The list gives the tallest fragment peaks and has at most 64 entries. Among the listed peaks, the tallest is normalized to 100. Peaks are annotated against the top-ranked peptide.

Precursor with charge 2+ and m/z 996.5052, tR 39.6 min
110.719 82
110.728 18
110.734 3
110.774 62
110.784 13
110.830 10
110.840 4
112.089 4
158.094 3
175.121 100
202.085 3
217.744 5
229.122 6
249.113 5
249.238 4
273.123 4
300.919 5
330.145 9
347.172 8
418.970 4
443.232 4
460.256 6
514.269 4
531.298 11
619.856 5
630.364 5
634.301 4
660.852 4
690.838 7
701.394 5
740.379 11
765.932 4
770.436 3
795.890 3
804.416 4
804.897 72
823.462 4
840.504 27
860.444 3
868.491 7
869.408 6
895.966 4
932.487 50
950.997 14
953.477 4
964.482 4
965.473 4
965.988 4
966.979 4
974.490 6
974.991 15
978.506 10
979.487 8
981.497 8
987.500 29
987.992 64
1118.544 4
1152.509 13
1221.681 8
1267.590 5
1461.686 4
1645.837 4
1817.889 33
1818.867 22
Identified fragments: 175.12 y1+ +R; 347.17 y3+ +GD; 460.26 y4+ +L; 531.30 y5+ +A; 630.36 y6+ +V; 840.50 y8+ +PI; 619.86 y11++ +NQR; 701.39 y12++ +Y; 860.44 y15++ +GTC(cam); 895.97 y16++ +A; 202.09 b2+ +SN; 273.12 b3+ +A; 330.15 b4+ +G; 1152.51 b10+; 1645.84 b15+; 1817.89 b17+ +GD; 158.09 y1-NH3+; 443.23 y4-NH3+; 514.27 y5-NH3+; 1221.68 y11-NH3+; 987.50 precursor-H2O++; 987.99 precursor-NH3++; 112.09 imm R-NH3
First choice: SNAGTC(cam)YNQRPIVALGDR
Confidence: almost certain
Modified residues: carbamidomethylation on C6
Chemical formula: C82H134N28O28S
Theoretical neutral mass: 1990.9643 Da
Error: +15.8 ppm
Share of listed intensity explained: 41%
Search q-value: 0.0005
Organism: Carnobacterium maltaromaticum
Measured neutral mass: 1990.996 Da
Stretches of unproven order: S1-N2, T5-C6, N8-R10, P11-I12, G16-D17

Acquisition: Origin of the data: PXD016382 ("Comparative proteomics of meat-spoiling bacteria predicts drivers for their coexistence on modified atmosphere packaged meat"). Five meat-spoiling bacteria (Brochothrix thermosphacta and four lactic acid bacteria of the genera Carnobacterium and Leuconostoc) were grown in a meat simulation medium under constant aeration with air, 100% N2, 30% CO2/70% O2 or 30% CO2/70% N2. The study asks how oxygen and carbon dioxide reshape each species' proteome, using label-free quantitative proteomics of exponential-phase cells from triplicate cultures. Sample details: material: bacterial cells; medium: meat simulation medium; time: exponential growth phase. For digestion, trypsin was used. Tandem mass spectra were obtained on Q Exactive HF-X by means of HCD fragmentation.